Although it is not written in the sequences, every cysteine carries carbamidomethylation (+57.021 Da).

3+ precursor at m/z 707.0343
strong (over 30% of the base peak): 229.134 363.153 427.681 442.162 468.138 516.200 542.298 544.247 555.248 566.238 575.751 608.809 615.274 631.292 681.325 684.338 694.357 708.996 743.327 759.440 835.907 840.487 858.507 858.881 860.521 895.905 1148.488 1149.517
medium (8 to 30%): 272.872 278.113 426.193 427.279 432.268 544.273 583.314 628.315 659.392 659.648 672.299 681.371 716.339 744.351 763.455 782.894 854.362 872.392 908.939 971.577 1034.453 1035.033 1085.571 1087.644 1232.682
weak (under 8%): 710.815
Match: DREDVQQYNIVTNLNLGK (confidence 90%)
Mods: none; Chemical formula: C90H147N27O32; Monoisotopic mass: 2118.0705 Da; Mass error: +5.0 ppm; Cleavages seen: 7 of 17; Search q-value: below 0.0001; From protein: Protein involved in gliding motility SprA (SAMN05444388_101261, A0A1M5G5I4); Location: 1557-1574; Order not shown by the fragments: D1-D4, Q7-Y8, T12-K18
Peak identities:
m/z 427.681: b7-17^2+
m/z 516.200: b4
m/z 566.238: b9-17^2+
m/z 615.274: b5
m/z 631.292: b10^2+
m/z 743.327: b6
m/z 759.440: y7
m/z 835.907: b14-18^2+
m/z 840.487: y8-18
m/z 854.362: b7-17
m/z 858.507: y8
m/z 971.577: y9
m/z 1034.453: b8
m/z 1148.488: b9

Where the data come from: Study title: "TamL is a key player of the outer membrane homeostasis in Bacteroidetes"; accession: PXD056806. Sample: Flavobacterium johnsoniae. Outer membrane or OMV proteins digested by FASP with trypsin; nanoLC (C18 Aurora 25 cm, 60 min gradient) on timsTOF Pro with DDA-PASEF. Sample conditions: medium: CYE medium. Proteolytic enzyme: trypsin. Tandem mass spectra were obtained on timsTOF Pro.